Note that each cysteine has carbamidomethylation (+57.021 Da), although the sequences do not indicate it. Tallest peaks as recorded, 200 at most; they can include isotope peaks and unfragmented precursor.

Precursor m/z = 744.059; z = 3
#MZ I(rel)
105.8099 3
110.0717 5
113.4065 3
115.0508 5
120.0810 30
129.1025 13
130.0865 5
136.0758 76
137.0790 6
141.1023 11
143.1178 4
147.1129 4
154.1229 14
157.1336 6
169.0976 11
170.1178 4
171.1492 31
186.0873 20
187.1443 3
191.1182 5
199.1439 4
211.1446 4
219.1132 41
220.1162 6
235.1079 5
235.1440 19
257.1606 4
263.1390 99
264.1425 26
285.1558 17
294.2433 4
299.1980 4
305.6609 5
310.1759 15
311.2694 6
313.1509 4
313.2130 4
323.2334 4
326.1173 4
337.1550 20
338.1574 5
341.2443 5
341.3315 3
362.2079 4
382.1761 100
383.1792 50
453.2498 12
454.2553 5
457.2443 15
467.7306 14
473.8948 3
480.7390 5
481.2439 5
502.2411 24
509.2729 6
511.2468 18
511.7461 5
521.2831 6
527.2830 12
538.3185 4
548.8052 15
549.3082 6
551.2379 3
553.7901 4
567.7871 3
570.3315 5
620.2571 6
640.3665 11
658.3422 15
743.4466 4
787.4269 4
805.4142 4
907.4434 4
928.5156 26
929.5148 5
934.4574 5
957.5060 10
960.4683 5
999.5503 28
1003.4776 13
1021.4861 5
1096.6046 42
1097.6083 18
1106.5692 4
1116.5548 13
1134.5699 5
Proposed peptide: (+43.01)-AAVVHHFESLPAGSTLIFYK (fairly high, 85%)
PTMs: carbamylation on the N-terminus | Theoretical neutral mass: 2229.1582 Da | Protein: Torsin-1A-interacting protein 2 (Tor1aip2, Q8BYU6) | Location: 393-412 | Taxon: Mus musculus | Order not fixed by the main ion series: V4-H5, G13-L16
Ions assigned:
m/z 110.0717: immonium H
m/z 115.0508: b1
m/z 120.0810: immonium F
m/z 129.1025: y1-H2O
m/z 130.0865: y1-NH3
m/z 136.0758: immonium Y
m/z 137.0790: immonium Y 13C
m/z 141.1023: int. PA-CO
m/z 147.1129: y1
m/z 169.0976: int. PA
m/z 171.1492: int. VV-CO
m/z 186.0873: b2
m/z 199.1439: int. VV
m/z 211.1446: int. LP
m/z 257.1606: a3
m/z 285.1558: b3
m/z 310.1759: y2
m/z 313.1509: int. PAGS
m/z 457.2443: y3
m/z 467.7306: b8^2
m/z 502.2411: b9-H2O^2
m/z 511.2468: b9^2
m/z 511.7461: b9^2 13C
m/z 521.2831: b5
m/z 527.2830: int. PAGSTL
m/z 548.8052: y10^2
m/z 549.3082: y10^2 13C
m/z 551.2379: int. HHFE
m/z 567.7871: b10^2
m/z 570.3315: y4
m/z 658.3422: b6
m/z 805.4142: b7
m/z 928.5156: y8
m/z 929.5148: y8 13C
m/z 934.4574: b8
m/z 999.5503: y9
m/z 1003.4776: b9-H2O
m/z 1021.4861: b9
m/z 1096.6046: y10
m/z 1097.6083: y10 13C
m/z 1106.5692: a10
m/z 1116.5548: b10-H2O
m/z 1134.5699: b10

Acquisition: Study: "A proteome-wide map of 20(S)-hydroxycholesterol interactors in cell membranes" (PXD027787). Taxon: Mus musculus. Recorded for this sample: strain: NIH3T3; material: cell lysate; extract: biotinylated 20(S)-hydroxycholesterol probe pulldown. The digest was prepared with trypsin. The method of fragmentation was HCD.